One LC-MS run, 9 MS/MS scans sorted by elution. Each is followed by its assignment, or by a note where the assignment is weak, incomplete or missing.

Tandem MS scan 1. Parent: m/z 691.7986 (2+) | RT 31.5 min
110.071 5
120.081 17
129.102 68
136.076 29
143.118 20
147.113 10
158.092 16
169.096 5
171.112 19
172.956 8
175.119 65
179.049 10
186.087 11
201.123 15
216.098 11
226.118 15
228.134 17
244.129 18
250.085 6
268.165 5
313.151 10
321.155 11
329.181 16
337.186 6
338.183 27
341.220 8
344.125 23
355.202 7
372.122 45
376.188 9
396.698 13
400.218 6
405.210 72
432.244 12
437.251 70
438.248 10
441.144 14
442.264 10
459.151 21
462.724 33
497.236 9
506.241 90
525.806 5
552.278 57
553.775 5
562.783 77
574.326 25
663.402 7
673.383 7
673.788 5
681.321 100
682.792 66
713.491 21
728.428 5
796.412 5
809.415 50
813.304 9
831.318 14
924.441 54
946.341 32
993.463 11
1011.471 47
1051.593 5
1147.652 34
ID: C(+39.99)DLSDKEDVYR
Estimated confidence: favoured
Peak labels:
110.071 5 ?
120.081 17 ?
129.102 68 ?
136.076 29 Imm-Y
143.118 20 ?
147.113 10 ?
158.092 16 y1-NH3
169.096 5 ?
171.112 19 ?
172.956 8 ?
175.119 65 y1
179.049 10 ?
186.087 11 ?
201.123 15 internal LS
216.098 11 ?
226.118 15 ?
228.134 17 ?
244.129 18 internal DK
250.085 6 ?
268.165 5 ?
313.151 10 ?
321.155 11 y2-NH3
329.181 16 ?
337.186 6 ?
338.183 27 y2
341.220 8 ?
344.125 23 a3
355.202 7 ?
372.122 45 b3
376.188 9 ?
396.698 13 y6-NH3(2+)
400.218 6 ?
405.210 72 y6(2+)
432.244 12 ?
437.251 70 y3
438.248 10 ?
441.144 14 b4-H2O
442.264 10 ?
459.151 21 b4
462.724 33 y7(2+)
497.236 9 y8-H2O(2+)
506.241 90 y8(2+)
525.806 5 ?
552.278 57 y4
553.775 5 y9-H2O(2+)
562.783 77 y9(2+)
574.326 25 ?
663.402 7 ?
673.383 7 ?
673.788 5 ?
681.321 100 y5
682.792 66 precursor-H2O(2+)
713.491 21 ?
728.428 5 ?
796.412 5 ?
809.415 50 y6
813.304 9 b7-H2O
831.318 14 b7
924.441 54 y7
946.341 32 b8
993.463 11 y8-H2O
1011.471 47 y8
1051.593 5 ?
1147.652 34 ?

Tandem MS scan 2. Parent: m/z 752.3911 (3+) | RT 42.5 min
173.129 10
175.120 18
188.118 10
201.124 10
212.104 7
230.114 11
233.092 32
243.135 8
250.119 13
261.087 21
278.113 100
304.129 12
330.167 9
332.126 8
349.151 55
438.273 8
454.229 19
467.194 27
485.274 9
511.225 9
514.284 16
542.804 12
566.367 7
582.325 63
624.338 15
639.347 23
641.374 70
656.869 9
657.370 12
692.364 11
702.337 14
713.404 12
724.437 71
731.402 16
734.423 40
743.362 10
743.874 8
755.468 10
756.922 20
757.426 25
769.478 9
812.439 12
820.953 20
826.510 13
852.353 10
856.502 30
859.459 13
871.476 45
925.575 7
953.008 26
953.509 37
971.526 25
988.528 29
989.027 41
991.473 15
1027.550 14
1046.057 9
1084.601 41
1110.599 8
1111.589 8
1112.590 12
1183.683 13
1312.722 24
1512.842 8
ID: YNAYTQSIEVLDSKPQIQR picked at isotope +2
Estimated confidence: secure
Peak labels:
173.129 10 internal SI-CO
175.120 18 y1
188.118 10 ?
201.124 10 internal SI
212.104 7 internal TQ-H2O
230.114 11 internal TQ
233.092 32 ?
243.135 8 internal IE
250.119 13 a2
261.087 21 b2-NH3
278.113 100 b2
304.129 12 ?
330.167 9 internal SIE
332.126 8 b3-NH3
349.151 55 b3
438.273 8 ?
454.229 19 ?
467.194 27 ?
485.274 9 ?
511.225 9 ?
514.284 16 ?
542.804 12 y9(2+)
566.367 7 ?
582.325 63 ?
624.338 15 ?
639.347 23 ?
641.374 70 y5
656.869 9 y11(2+)
657.370 12 y11(2+) 13C
692.364 11 ?
702.337 14 ?
713.404 12 y12(2+)
724.437 71 ?
731.402 16 ?
734.423 40 ?
743.362 10 ?
743.874 8 ?
755.468 10 ?
756.922 20 y13(2+)
757.426 25 y13(2+) 13C
769.478 9 ?
812.439 12 y14-NH3(2+)
820.953 20 y14(2+)
826.510 13 ?
852.353 10 ?
856.502 30 y7
859.459 13 ?
871.476 45 y15(2+)
925.575 7 ?
953.008 26 y16(2+)
953.509 37 y8-H2O
971.526 25 y8
988.528 29 y17(2+)
989.027 41 y17(2+) 13C
991.473 15 ?
1027.550 14 ?
1046.057 9 ?
1084.601 41 y9
1110.599 8 ?
1111.589 8 ?
1112.590 12 ?
1183.683 13 y10
1312.722 24 y11
1512.842 8 y13

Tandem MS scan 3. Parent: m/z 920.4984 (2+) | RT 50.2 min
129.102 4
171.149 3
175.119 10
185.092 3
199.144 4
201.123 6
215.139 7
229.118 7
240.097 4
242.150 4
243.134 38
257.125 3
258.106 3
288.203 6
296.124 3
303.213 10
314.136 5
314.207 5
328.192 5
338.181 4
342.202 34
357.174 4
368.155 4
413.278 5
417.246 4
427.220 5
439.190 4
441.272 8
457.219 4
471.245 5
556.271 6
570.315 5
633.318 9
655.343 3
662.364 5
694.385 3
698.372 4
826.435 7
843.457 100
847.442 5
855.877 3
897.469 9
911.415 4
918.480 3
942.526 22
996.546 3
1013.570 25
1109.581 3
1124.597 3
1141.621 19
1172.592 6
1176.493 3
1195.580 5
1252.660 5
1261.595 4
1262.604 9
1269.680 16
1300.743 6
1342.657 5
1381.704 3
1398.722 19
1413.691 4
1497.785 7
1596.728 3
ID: IEVVEQQAVPISEEIR picked at isotope +1
Estimated confidence: secure
Peak labels:
129.102 4 ?
171.149 3 internal VV-CO
175.119 10 y1
185.092 3 ?
199.144 4 internal VV
201.123 6 internal IS
215.139 7 a2
229.118 7 internal EV
240.097 4 internal EQ-H2O
242.150 4 ?
243.134 38 b2
257.125 3 internal QQ
258.106 3 internal EQ
288.203 6 y2
296.124 3 ?
303.213 10 ?
314.136 5 ?
314.207 5 a3
328.192 5 ?
338.181 4 ?
342.202 34 b3
357.174 4 ?
368.155 4 ?
413.278 5 a4
417.246 4 y3
427.220 5 internal PISE
439.190 4 ?
441.272 8 b4
457.219 4 ?
471.245 5 ?
556.271 6 ?
570.315 5 b5
633.318 9 y5
655.343 3 ?
662.364 5 ?
694.385 3 ?
698.372 4 b6
826.435 7 b7
843.457 100 y7
847.442 5 ?
855.877 3 ?
897.469 9 b8
911.415 4 ?
918.480 3 ?
942.526 22 y8
996.546 3 b9
1013.570 25 y9
1109.581 3 ?
1124.597 3 y10-NH3
1141.621 19 y10
1172.592 6 ?
1176.493 3 ?
1195.580 5 ?
1252.660 5 y11-NH3
1261.595 4 ?
1262.604 9 ?
1269.680 16 y11
1300.743 6 ?
1342.657 5 ?
1381.704 3 y12-NH3
1398.722 19 y12
1413.691 4 ?
1497.785 7 y13
1596.728 3 ?

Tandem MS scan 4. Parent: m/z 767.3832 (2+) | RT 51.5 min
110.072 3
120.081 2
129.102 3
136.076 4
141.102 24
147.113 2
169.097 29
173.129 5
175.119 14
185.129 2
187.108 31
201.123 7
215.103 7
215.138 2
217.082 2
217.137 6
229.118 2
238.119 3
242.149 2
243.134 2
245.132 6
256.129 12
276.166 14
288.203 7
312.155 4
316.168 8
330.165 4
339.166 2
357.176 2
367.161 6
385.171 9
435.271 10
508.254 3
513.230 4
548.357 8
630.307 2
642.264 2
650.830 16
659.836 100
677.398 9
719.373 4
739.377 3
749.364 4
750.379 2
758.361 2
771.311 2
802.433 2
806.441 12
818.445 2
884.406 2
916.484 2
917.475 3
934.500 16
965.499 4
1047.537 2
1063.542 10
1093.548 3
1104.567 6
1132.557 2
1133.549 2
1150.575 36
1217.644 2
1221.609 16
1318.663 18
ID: DVPASEQEELFIR picked at isotope +1
Estimated confidence: secure
Peak labels:
110.072 3 ?
120.081 2 Imm-F
129.102 3 ?
136.076 4 ?
141.102 24 internal PA-CO
147.113 2 ?
169.097 29 internal PA
173.129 5 ?
175.119 14 y1
185.129 2 ?
187.108 31 a2
201.123 7 ?
215.103 7 b2
215.138 2 internal EL-CO
217.082 2 internal SE
217.137 6 ?
229.118 2 ?
238.119 3 internal PAS-H2O
242.149 2 ?
243.134 2 internal EL
245.132 6 ?
256.129 12 internal PAS
276.166 14 ?
288.203 7 y2
312.155 4 b3
316.168 8 ?
330.165 4 ?
339.166 2 ?
357.176 2 ?
367.161 6 ?
385.171 9 internal PASE
435.271 10 y3
508.254 3 ?
513.230 4 internal PASEQ
548.357 8 y4
630.307 2 ?
642.264 2 ?
650.830 16 y11-H2O(2+)
659.836 100 y11(2+)
677.398 9 y5
719.373 4 ?
739.377 3 ?
749.364 4 ?
750.379 2 ?
758.361 2 ?
771.311 2 ?
802.433 2 ?
806.441 12 y6
818.445 2 ?
884.406 2 ?
916.484 2 y7-H2O
917.475 3 y7-NH3
934.500 16 y7
965.499 4 ?
1047.537 2 ?
1063.542 10 y8
1093.548 3 ?
1104.567 6 ?
1132.557 2 y9-H2O
1133.549 2 y9-NH3
1150.575 36 y9
1217.644 2 ?
1221.609 16 y10
1318.663 18 y11

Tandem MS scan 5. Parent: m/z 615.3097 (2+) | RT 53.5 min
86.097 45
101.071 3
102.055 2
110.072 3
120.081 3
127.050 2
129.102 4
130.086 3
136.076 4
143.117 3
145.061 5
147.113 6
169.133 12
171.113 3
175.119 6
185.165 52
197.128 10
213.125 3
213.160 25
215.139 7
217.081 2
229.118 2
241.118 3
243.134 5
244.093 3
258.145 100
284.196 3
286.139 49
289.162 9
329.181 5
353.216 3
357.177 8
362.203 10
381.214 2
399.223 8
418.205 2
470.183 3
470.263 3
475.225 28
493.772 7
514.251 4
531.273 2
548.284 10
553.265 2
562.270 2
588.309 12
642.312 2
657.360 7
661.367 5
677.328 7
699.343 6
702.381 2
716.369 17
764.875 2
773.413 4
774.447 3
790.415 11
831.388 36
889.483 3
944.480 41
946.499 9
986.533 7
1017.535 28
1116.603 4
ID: (+57.02)-DLLDQIGEGGR
Estimated confidence: uncertain
Alternatives: D(+57.02)LLDQIGEGGR (outside chance)
The peaks do not settle the modification site.
Peak labels for the leading candidate:
86.097 45 Imm-L/I
101.071 3 Imm-Q
102.055 2 Imm-E
110.072 3 ?
120.081 3 ?
127.050 2 ?
129.102 4 ?
130.086 3 ?
136.076 4 ?
143.117 3 internal IG-CO
145.061 5 a1
147.113 6 ?
169.133 12 ?
171.113 3 internal IG
175.119 6 y1
185.165 52 ?
197.128 10 ?
213.125 3 ?
213.160 25 ?
215.139 7 ?
217.081 2 ?
229.118 2 internal LD
241.118 3 ?
243.134 5 ?
244.093 3 internal DQ
258.145 100 a2
284.196 3 ?
286.139 49 b2
289.162 9 y3
329.181 5 ?
353.216 3 ?
357.177 8 internal LDQ
362.203 10 ?
381.214 2 b3-H2O
399.223 8 b3
418.205 2 y4
470.183 3 ?
470.263 3 internal LLDQ
475.225 28 y5
493.772 7 ?
514.251 4 b4
531.273 2 ?
548.284 10 ?
553.265 2 ?
562.270 2 ?
588.309 12 y6
642.312 2 b5
657.360 7 ?
661.367 5 ?
677.328 7 ?
699.343 6 y7-NH3
702.381 2 ?
716.369 17 y7
764.875 2 ?
773.413 4 ?
774.447 3 ?
790.415 11 ?
831.388 36 y8
889.483 3 ?
944.480 41 y9
946.499 9 ?
986.533 7 ?
1017.535 28 ?
1116.603 4 ?

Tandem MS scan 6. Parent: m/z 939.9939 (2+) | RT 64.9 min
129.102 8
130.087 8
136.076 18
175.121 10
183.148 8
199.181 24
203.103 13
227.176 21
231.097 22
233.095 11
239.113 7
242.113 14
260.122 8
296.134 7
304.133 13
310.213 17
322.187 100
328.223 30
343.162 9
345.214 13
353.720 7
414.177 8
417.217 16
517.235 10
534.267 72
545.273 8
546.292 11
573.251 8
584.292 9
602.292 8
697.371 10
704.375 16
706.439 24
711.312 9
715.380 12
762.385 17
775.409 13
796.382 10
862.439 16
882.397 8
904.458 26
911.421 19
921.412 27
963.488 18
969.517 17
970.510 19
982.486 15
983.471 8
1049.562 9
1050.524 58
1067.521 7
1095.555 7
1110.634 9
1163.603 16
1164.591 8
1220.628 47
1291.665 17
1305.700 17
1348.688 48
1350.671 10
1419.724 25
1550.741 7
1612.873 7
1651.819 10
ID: IITMAGAGISTSAGIPDFR picked at isotope +1
Estimated confidence: secure
Peak labels:
129.102 8 ?
130.087 8 ?
136.076 18 ?
175.121 10 y1
183.148 8 ?
199.181 24 a2
203.103 13 ?
227.176 21 b2
231.097 22 ?
233.095 11 internal TM
239.113 7 ?
242.113 14 internal TSA-H2O
260.122 8 internal TSA
296.134 7 ?
304.133 13 internal TMA
310.213 17 b3-H2O
322.187 100 y2
328.223 30 b3
343.162 9 ?
345.214 13 ?
353.720 7 ?
414.177 8 ?
417.217 16 internal ITMA
517.235 10 y4-NH3
534.267 72 y4
545.273 8 ?
546.292 11 ?
573.251 8 ?
584.292 9 ?
602.292 8 ?
697.371 10 b8-H2O
704.375 16 y6
706.439 24 ?
711.312 9 ?
715.380 12 b8
762.385 17 ?
775.409 13 y7
796.382 10 ?
862.439 16 y8
882.397 8 ?
904.458 26 ?
911.421 19 ?
921.412 27 ?
963.488 18 y9
969.517 17 ?
970.510 19 ?
982.486 15 ?
983.471 8 ?
1049.562 9 ?
1050.524 58 y10
1067.521 7 ?
1095.555 7 ?
1110.634 9 ?
1163.603 16 y11
1164.591 8 ?
1220.628 47 y12
1291.665 17 y13
1305.700 17 ?
1348.688 48 y14
1350.671 10 ?
1419.724 25 y15
1550.741 7 ?
1612.873 7 ?
1651.819 10 y17

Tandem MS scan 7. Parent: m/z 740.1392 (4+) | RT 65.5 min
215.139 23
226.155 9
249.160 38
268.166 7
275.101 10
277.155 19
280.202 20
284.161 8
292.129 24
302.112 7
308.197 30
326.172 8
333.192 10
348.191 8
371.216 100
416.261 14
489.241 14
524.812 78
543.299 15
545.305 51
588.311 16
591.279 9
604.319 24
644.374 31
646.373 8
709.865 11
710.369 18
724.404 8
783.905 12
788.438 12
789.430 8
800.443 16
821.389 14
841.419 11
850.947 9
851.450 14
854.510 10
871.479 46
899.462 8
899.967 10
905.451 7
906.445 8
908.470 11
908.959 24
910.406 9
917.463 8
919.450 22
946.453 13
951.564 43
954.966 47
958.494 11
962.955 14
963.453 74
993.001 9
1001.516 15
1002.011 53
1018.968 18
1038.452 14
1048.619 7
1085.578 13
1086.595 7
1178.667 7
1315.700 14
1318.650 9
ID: YIANEDGFQPQGAHLPVAPPIPVEIQR picked at isotope +1
Estimated confidence: secure
Peak labels:
215.139 23 ?
226.155 9 ?
249.160 38 a2
268.166 7 internal PVA
275.101 10 ?
277.155 19 b2
280.202 20 ?
284.161 8 ?
292.129 24 ?
302.112 7 ?
308.197 30 internal PPI
326.172 8 internal PVE
333.192 10 ?
348.191 8 b3
371.216 100 y6(2+)
416.261 14 y3
489.241 14 ?
524.812 78 y9(2+)
543.299 15 ?
545.305 51 y4
588.311 16 ?
591.279 9 b5
604.319 24 internal PQGAHL
644.374 31 y5
646.373 8 ?
709.865 11 ?
710.369 18 ?
724.404 8 y6-NH3
783.905 12 ?
788.438 12 ?
789.430 8 y22(3+)
800.443 16 ?
821.389 14 b15(2+)
841.419 11 ?
850.947 9 ?
851.450 14 ?
854.510 10 y7
871.479 46 ?
899.462 8 ?
899.967 10 ?
905.451 7 ?
906.445 8 ?
908.470 11 ?
908.959 24 ?
910.406 9 ?
917.463 8 ?
919.450 22 b17(2+)
946.453 13 b18-NH3(2+)
951.564 43 y8
954.966 47 b18(2+)
958.494 11 ?
962.955 14 ?
963.453 74 ?
993.001 9 ?
1001.516 15 ?
1002.011 53 ?
1018.968 18 ?
1038.452 14 b9
1048.619 7 y9
1085.578 13 ?
1086.595 7 ?
1178.667 7 ?
1315.700 14 ?
1318.650 9 ?

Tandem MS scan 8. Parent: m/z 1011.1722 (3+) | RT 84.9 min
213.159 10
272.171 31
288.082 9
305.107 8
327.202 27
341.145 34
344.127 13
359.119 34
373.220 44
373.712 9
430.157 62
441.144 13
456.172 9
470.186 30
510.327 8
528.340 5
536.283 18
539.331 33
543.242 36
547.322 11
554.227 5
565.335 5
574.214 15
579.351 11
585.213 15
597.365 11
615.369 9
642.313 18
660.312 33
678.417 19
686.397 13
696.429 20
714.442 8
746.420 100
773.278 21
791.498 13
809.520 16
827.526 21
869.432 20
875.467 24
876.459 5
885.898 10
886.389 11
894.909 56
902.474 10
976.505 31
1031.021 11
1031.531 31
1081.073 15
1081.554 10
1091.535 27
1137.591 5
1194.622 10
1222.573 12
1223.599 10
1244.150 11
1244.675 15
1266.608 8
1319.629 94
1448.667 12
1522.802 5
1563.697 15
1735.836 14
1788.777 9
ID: VLTTLSVLIGMDPGADEPMDTEPIYTPR
Estimated confidence: secure
Peak labels:
213.159 10 b2
272.171 31 y2
288.082 9 ?
305.107 8 ?
327.202 27 ?
341.145 34 internal DPGA
344.127 13 internal MDP
359.119 34 ?
373.220 44 y3
373.712 9 y6(2+)
430.157 62 ?
441.144 13 ?
456.172 9 ?
470.186 30 internal PGADE
510.327 8 b5-H2O
528.340 5 b5
536.283 18 y4
539.331 33 ?
543.242 36 ?
547.322 11 ?
554.227 5 ?
565.335 5 ?
574.214 15 internal PMDTE
579.351 11 ?
585.213 15 ?
597.365 11 b6-H2O
615.369 9 b6
642.313 18 ?
660.312 33 y11(2+)
678.417 19 ?
686.397 13 ?
696.429 20 b7-H2O
714.442 8 b7
746.420 100 y6
773.278 21 ?
791.498 13 ?
809.520 16 b8-H2O
827.526 21 b8
869.432 20 ?
875.467 24 y7
876.459 5 ?
885.898 10 y16-H2O(2+)
886.389 11 y16-NH3(2+)
894.909 56 y16(2+)
902.474 10 ?
976.505 31 y8
1031.021 11 ?
1031.531 31 ?
1081.073 15 ?
1081.554 10 ?
1091.535 27 y9
1137.591 5 ?
1194.622 10 ?
1222.573 12 y10
1223.599 10 ?
1244.150 11 ?
1244.675 15 ?
1266.608 8 ?
1319.629 94 y11
1448.667 12 y12
1522.802 5 ?
1563.697 15 y13
1735.836 14 ?
1788.777 9 ?

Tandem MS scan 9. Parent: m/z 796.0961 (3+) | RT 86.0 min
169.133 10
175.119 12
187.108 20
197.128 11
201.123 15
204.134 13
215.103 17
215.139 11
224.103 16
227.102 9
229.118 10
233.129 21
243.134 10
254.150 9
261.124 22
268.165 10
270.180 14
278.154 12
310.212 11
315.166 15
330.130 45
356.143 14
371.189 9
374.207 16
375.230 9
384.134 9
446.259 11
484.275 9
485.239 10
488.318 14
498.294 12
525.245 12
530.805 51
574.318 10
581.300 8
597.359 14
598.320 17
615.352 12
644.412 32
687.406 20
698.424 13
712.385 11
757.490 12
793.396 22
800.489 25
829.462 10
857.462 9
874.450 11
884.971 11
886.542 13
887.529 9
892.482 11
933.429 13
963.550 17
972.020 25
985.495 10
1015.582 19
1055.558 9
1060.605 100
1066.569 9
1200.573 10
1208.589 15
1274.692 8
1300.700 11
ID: VGLLDVDLC(+57.02)GPSVPYLLQLEGK picked at isotope +1
Estimated confidence: secure
Peak labels:
169.133 10 ?
175.119 12 ?
187.108 20 y2-NH3
197.128 11 ?
201.123 15 ?
204.134 13 y2
215.103 17 ?
215.139 11 ?
224.103 16 ?
227.102 9 ?
229.118 10 ?
233.129 21 ?
243.134 10 ?
254.150 9 ?
261.124 22 ?
268.165 10 ?
270.180 14 b3
278.154 12 ?
310.212 11 ?
315.166 15 y3-H2O
330.130 45 internal DVD
356.143 14 ?
371.189 9 internal QLE
374.207 16 internal PYL
375.230 9 ?
384.134 9 ?
446.259 11 y4
484.275 9 internal LQLE
485.239 10 ?
488.318 14 ?
498.294 12 b5
525.245 12 ?
530.805 51 y9(2+)
574.318 10 y5
581.300 8 ?
597.359 14 b6
598.320 17 ?
615.352 12 y11-NH3(2+)
644.412 32 ?
687.406 20 y6
698.424 13 ?
712.385 11 b7
757.490 12 ?
793.396 22 ?
800.489 25 y7
829.462 10 ?
857.462 9 ?
874.450 11 ?
884.971 11 ?
886.542 13 ?
887.529 9 ?
892.482 11 ?
933.429 13 ?
963.550 17 y8
972.020 25 ?
985.495 10 b9
1015.582 19 ?
1055.558 9 ?
1060.605 100 y9
1066.569 9 ?
1200.573 10 ?
1208.589 15 b12-H2O
1274.692 8 ?
1300.700 11 ?

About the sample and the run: Material from Psylliodes chrysocephalus was analysed. The sample: material: whole body, adult females (pool of 4). Peptides were generated by digestion with trypsin. MS/MS on Q Exactive, fragmentation by HCD.